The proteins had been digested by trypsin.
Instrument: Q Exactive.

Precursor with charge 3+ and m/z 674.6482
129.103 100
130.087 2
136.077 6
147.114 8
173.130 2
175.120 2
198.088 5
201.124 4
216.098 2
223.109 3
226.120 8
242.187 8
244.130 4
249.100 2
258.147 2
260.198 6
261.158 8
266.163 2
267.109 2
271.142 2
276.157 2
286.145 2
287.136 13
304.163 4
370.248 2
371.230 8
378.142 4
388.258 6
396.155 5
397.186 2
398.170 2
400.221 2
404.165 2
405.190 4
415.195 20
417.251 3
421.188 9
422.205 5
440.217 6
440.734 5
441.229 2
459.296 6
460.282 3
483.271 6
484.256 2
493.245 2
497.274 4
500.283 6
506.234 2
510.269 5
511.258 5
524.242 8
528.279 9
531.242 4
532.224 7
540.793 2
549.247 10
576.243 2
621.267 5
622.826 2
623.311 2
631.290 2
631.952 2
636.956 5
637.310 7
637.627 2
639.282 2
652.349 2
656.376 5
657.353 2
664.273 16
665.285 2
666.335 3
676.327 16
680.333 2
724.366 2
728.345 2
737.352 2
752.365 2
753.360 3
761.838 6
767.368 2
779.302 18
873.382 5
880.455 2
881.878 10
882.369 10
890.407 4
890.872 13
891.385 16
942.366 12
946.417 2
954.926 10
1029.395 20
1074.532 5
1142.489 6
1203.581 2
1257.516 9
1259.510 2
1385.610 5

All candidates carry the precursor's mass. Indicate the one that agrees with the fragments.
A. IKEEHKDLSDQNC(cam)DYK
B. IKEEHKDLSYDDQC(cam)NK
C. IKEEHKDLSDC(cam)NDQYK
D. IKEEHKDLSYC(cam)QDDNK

Candidate B. Matched b and y ions per candidate: 15 for A, 21 for B, 15 for C and 17 for D.

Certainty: 0.99
Interpreted peaks: y1-H2O 129.10, y8 1029.40, y6 779.30, y5 664.27, y14²⁺ 890.87, y7 942.37, y14-H2O²⁺ 881.88, y4 549.25, y14-NH3²⁺ 882.37, y15²⁺ 954.93, y3 421.19, y10 1257.52, b3 371.23, b2 242.19, y2 261.16, y1 147.11, y4-NH3 532.22, y9 1142.49, y12²⁺ 761.84, immonium Y 136.08, y15³⁺ 636.96, y11 1385.61, b7²⁺ 440.73, internal-EEH 396.16, internal-EEH-H2O 378.14, b8²⁺ 497.27, y2-NH3 244.13, b9²⁺ 540.79, b12²⁺ 737.35, y1-NH3 130.09, y15-NH3²⁺ 946.42, y3-NH3 404.17, b7 880.46, b12-H2O²⁺ 728.35